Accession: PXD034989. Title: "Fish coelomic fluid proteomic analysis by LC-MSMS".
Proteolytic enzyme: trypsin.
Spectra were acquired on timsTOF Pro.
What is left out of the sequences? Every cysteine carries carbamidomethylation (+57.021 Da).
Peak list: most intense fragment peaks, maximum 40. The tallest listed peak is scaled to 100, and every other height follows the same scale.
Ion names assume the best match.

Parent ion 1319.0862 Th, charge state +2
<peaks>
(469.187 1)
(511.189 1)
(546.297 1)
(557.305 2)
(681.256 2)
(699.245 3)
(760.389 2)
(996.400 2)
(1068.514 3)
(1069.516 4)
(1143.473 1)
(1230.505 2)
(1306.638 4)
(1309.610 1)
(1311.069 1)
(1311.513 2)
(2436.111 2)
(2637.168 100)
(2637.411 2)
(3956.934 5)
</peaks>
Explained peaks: y5 = 557.31, y13 = 1306.64, b6 = 681.26, b9 +TDV = 996.40, b10 +F = 1143.47, b11 +S = 1230.51, prec = 2637.17
First choice: SDPSMYTDVFSTPAAPPDSNPEGVR
Chance of being right: 0.90
Modifications: none
Chemical formula: C113H169N29O42S
Mass error: -4.6 ppm
Explained intensity: 81%
Bond coverage: 6 of 24
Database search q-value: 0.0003
Measured neutral mass: 2636.158 Da